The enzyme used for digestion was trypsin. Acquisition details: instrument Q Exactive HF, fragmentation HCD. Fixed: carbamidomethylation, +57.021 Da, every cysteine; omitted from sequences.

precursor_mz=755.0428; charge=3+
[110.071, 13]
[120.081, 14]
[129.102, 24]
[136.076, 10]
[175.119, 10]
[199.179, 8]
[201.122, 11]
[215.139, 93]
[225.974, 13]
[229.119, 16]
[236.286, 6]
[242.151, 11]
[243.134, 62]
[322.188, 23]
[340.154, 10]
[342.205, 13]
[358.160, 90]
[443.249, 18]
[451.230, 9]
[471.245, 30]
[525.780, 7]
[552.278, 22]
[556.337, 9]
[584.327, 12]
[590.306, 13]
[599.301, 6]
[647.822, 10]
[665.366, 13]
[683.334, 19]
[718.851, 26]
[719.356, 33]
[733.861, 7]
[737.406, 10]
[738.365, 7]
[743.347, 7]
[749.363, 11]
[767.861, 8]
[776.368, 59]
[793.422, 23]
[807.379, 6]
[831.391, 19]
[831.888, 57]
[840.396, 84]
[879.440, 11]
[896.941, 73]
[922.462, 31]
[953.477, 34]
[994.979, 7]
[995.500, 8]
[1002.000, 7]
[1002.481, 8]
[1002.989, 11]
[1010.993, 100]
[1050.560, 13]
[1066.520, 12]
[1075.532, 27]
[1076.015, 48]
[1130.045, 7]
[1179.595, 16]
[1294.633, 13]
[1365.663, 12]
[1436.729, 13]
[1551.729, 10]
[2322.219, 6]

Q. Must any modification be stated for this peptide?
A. None.

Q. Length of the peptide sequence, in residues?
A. It has 19 residues.

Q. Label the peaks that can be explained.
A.
120.081  Imm-F
175.119  y1
201.122  internal DL-CO
215.139  a2
229.119  internal DL
242.151  internal LQ
243.134  b2
322.188  y2
340.154  b3-H2O
342.205  internal DLL
358.160  b3
443.249  a4
451.230  y3
471.245  b4
525.780  y8(2+)
552.278  y4
556.337  a5
584.327  b5
590.306  y9(2+)
647.822  y10(2+)
665.366  y5
683.334  y11(2+)
718.851  y12(2+)
719.356  y12(2+) iso1
749.363  precursor-NH3(3+)
767.861  y13-NH3(2+)
776.368  y13(2+)
793.422  y6
831.391  y14-H2O(2+)
831.888  y14-NH3(2+)
840.396  y14(2+)
896.941  y15(2+)
922.462  y7
953.477  y16(2+)
1002.000  y17-H2O(2+)
1002.481  y17-NH3(2+)
1002.989  y17-NH3(2+) iso1
1010.993  y17(2+)
1050.560  y8
1179.595  y9
1294.633  y10
1365.663  y11
1551.729  y13

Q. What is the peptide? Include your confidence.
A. LEDLLQDAADEKEQLTEFR
How sure: high

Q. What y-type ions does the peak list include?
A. y1, y2, y3, y4, y5, y6, y7, y8, y9, y10, y11, y12, y13, y14, y15, y16 and y17.

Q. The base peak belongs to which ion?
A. The ion y17(2+) gives the peak at m/z 1010.993; it corresponds to the last 17 residues (DLLQDAADEKEQLTEFR), charge 2+.

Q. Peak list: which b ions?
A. b2, b3, b4 and b5.

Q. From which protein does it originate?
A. Plectin (pleca, A0A8D3DEN5), residues 934 to 952; the same sequence is also encoded elsewhere (other genes: 2).